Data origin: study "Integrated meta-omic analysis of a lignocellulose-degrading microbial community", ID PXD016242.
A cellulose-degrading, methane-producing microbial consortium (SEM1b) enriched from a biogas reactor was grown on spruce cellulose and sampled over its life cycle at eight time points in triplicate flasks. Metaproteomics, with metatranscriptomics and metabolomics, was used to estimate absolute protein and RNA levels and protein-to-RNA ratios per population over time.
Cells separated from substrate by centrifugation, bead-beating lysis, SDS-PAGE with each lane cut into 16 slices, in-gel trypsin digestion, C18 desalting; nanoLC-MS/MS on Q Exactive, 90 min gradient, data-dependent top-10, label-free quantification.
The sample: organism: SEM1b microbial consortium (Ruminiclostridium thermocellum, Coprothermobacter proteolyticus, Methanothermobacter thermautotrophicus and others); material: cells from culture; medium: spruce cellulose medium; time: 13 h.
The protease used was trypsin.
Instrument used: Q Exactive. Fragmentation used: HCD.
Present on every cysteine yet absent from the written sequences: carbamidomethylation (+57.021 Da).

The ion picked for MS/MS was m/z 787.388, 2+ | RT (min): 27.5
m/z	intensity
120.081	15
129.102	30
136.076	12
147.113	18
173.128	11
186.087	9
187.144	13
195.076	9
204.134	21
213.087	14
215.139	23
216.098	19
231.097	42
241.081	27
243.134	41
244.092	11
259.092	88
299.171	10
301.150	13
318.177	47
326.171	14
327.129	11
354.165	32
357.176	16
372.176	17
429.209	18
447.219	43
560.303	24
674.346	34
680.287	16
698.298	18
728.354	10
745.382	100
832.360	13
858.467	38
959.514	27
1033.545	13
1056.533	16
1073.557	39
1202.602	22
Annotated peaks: y1 147.113; y2 204.134; y3 318.177; y4 447.219; y5 560.303; y6 674.346; y7 745.382; y8 858.467; y9 959.514; y10 1073.557; y11 1202.602; b2 259.092; b3 372.176; y1-H2O 129.102; y3-NH3 301.150; y4-H2O 429.209; y7-NH3 728.354; y10-NH3 1056.533; b2-H2O 241.081; b3-H2O 354.165; b6-H2O 698.298; a2 231.097; int(AN) 186.087; int(TI-CO) 187.144; int(TI) 215.139; int(NT) 216.098; int(EL) 243.134; int(EN) 244.092; int(IAN) 299.171; int(LEN) 357.176
Sequence: EELENTIANIENGK
Est. probability: 99%
Other candidates: none
Modifications: none; Calculated monoisotopic mass: 1572.7631 Da; Share of listed intensity explained: 87%; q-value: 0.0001; From protein: Cys/Met metabolism pyridoxal-phosphate-dependent protein (Cthe_2799, A3DJ69); Residues: 62-75; Order not shown by the fragments: none